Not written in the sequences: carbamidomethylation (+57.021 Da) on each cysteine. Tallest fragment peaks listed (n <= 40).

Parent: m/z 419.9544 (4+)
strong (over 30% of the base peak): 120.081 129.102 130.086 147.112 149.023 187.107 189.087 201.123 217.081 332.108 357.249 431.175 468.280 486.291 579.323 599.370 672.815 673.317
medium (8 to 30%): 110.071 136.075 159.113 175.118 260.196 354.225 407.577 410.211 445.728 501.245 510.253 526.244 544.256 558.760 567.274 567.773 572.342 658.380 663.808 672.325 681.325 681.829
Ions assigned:
imm H	110.071
imm F	120.081
y1-H2O	129.102
y1-NH3	130.086
y1	147.112
a2	159.113
b2	187.107
int. SED	332.108
y6^2	410.211
b4	431.175
y7^2	445.728
y8-H2O^2	501.245
y8^2	510.253
b5-H2O	526.244
b5	544.256
b10-NH3^2	558.760
b10^2	567.274
b10^2 M+1	567.773
y11-H2O^2	672.325
y11-NH3^2	672.815
y11-NH3^2 M+1	673.317
y11^2	681.325
y11^2 M+1	681.829
Rank 1: VSEDLNQ[Deamidated]AFKEMHK [moderate, 75%] / VSEDLN[Deamidated]QAFKEMHK [very low, 20%]
Protein: Cullin-5 (CUL5, Q93034) | Organism: Homo sapiens | Precursor neutral mass: 1675.788 Da

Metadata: The sample analysed here came from Homo sapiens. Proteins were digested with trypsin. The peptide ions were fragmented by HCD.